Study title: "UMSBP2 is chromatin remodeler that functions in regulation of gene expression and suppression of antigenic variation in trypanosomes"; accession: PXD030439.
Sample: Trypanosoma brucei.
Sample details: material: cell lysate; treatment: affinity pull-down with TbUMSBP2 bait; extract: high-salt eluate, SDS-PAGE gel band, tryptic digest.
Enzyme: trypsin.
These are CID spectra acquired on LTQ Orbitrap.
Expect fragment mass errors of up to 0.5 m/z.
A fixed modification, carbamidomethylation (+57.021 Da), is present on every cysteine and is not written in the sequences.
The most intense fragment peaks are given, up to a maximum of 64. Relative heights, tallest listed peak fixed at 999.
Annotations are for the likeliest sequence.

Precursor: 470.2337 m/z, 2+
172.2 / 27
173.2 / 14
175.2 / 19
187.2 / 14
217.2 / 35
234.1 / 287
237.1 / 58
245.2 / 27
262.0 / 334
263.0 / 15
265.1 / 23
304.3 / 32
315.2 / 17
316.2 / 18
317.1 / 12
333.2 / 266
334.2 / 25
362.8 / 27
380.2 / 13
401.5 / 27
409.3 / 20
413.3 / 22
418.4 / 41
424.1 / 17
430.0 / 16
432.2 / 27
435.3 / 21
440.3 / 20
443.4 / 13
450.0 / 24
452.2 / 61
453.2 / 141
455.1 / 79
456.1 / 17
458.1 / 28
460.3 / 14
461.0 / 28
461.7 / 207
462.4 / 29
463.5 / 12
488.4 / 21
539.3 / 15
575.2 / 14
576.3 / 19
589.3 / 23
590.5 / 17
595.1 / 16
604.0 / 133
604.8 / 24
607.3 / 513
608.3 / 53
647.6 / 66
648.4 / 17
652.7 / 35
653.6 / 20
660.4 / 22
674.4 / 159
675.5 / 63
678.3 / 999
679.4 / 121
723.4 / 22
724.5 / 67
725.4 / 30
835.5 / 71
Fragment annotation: 234.1 -> a2, 262.0 -> y2 or b2, 333.2 -> b3, 409.3 -> y3, 589.3 -> y5-H2O, 607.3 -> y5, 608.3 -> y5 13C, 678.3 -> y6, 679.4 -> y6 13C
Proposed peptide: NFAPTFDK (confidence 0.98)
PTMs: none
Elemental formula: C44H62N10O13
Theoretical neutral mass: 938.4498 Da
Precursor mass error: +3.3 ppm
Intensity explained: 56%
Bond coverage: 3 of 7
Source protein: Bloodstream-specific protein 2 (BS2, P12865)
Stretches of unproven order: N1-F2, P4-T5, F6-K8